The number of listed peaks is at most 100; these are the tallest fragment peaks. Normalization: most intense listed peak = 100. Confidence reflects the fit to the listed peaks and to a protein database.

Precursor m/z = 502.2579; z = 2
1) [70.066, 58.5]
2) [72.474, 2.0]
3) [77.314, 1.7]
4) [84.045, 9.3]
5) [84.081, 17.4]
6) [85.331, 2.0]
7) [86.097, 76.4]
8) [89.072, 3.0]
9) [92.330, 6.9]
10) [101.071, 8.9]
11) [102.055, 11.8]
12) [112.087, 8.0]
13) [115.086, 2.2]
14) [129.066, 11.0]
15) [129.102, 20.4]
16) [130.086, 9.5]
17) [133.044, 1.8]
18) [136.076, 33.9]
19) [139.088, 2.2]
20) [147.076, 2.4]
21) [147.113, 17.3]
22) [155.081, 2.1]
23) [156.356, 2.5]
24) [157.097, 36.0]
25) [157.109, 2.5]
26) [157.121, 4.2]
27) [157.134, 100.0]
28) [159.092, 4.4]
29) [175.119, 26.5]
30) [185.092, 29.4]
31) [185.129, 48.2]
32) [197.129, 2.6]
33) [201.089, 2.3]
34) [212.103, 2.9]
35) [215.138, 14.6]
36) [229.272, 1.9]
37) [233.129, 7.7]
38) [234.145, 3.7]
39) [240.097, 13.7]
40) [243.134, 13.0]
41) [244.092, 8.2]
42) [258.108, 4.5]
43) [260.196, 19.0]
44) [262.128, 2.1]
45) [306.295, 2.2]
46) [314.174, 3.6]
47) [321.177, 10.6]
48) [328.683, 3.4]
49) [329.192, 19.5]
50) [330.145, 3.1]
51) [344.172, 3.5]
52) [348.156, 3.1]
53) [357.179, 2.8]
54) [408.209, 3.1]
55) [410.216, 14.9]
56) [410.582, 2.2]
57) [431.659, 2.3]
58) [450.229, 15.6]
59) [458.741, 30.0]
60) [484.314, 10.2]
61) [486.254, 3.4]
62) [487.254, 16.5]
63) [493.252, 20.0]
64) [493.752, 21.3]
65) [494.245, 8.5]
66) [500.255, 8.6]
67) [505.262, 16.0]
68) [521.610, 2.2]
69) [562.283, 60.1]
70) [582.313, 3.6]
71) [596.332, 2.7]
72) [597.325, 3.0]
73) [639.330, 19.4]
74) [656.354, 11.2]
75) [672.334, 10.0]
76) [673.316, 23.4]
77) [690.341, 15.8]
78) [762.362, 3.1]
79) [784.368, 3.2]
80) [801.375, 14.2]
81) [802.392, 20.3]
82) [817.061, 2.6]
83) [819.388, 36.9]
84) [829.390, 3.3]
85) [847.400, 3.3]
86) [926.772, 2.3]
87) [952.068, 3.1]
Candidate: ALEQGPSSSK
Match confidence: very strong
Mass error: +3.0 ppm
Cleavages seen: 8 of 9
From protein: E3 ubiquitin-protein ligase UHRF1 (Uhrf1, Q8VDF2)
Stretches of unproven order: A1-L2
Peaks accounted for: 70.066 = imm(P), 84.045 = imm(E-H2O), 84.081 = imm(K-NH3), 86.097 = imm(L/I), 101.071 = imm(Q), 102.055 = imm(E), 129.102 = y1-H2O, 130.086 = y1-NH3, 147.113 = y1, 155.081 = internal GP, 157.097 = internal PS-CO, 157.134 = a2, 185.092 = internal PS, 185.129 = b2, 215.138 = internal LE-CO, 234.145 = y2, 240.097 = internal EQ-H2O, 243.134 = internal LE, 258.108 = internal EQ, 314.174 = b3, 321.177 = y3, 408.209 = y4, 487.254 = y5-H2O, 493.252 = p-H2O++, 493.752 = p-H2O++ isotope, 505.262 = y5, 562.283 = y6, 672.334 = y7-H2O, 673.316 = y7-NH3, 690.341 = y7, 801.375 = y8-H2O, 819.388 = y8

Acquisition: The sample derives from Mus musculus. Sample details: strain: LLCsr; tumor type: lung cancer; extract: membrane-enriched fraction. Digest: trypsin. The instrument was Q Exactive, and the fragmentation method was HCD.